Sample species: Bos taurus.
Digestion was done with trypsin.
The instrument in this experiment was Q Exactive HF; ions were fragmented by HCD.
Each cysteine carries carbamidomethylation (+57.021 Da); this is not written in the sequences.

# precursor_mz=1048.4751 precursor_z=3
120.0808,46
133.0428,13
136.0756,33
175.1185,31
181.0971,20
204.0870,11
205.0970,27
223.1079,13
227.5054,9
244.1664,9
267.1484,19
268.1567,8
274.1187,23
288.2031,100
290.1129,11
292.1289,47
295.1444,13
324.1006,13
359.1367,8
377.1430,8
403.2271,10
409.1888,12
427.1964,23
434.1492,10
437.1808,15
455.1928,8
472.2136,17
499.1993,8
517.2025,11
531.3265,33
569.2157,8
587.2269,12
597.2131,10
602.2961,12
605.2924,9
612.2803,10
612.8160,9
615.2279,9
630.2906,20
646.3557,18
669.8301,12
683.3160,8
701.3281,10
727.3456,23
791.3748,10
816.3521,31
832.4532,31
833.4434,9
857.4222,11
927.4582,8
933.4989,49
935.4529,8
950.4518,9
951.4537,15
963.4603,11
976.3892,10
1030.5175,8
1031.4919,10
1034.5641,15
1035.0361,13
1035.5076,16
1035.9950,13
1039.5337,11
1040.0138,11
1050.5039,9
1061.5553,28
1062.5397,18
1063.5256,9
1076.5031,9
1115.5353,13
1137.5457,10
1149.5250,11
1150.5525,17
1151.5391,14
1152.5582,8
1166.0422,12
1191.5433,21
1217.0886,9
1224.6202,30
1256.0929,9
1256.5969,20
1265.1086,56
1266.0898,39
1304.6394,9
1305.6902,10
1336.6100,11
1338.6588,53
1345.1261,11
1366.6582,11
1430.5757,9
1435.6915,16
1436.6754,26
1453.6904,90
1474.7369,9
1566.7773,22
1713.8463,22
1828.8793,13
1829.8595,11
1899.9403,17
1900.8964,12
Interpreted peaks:
  120.0808 F immonium
  133.0428 C(cam) immonium
  136.0756 Y immonium
  175.1185 y1
  205.0970 b2
  274.1187 b3-H2O
  288.2031 y2
  292.1289 b3
  324.1006 int YC
  359.1367 int CPT
  403.2271 y3
  427.1964 a4
  437.1808 b4-H2O
  455.1928 b4
  531.3265 y4
  587.2269 a5
  597.2131 b5-H2O
  612.8160 y10++
  615.2279 b5
  630.2906 int PTTCGI
  646.3557 y5
  669.8301 y11++
  727.3456 y12++
  832.4532 y7
  857.4222 y14++
  933.4989 y8
  950.4518 y16++
  1035.5076 y18++
  1061.5553 y9
  1115.5353 y19++
  1166.0422 y20++
  1224.6202 y10
  1256.0929 y22-H2O++
  1256.5969 y22-NH3++
  1265.1086 y22++
  1336.6100 y23-NH3++
  1338.6588 y11
  1345.1261 y23++
  1430.5757 b13
  1435.6915 y12-H2O
  1436.6754 y12-NH3
  1453.6904 y12
  1566.7773 y13
  1713.8463 y14
  1828.8793 y15
  1899.9403 y16
Call: FGSYCPTTCGIADFLN(+0.98)NYQTSVDKDLR (98%)
Calculated monoisotopic mass: 3142.4012 Da
Share of listed intensity explained: 63%
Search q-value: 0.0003
Protein: Fibrinogen gamma-B chain (FGG, P12799)
Residues: 39-65
Organism: Bos taurus
Neutral mass: 3142.403 Da
Order taken from the database: F1-G2, P6-T7, G10-I11, S21-V22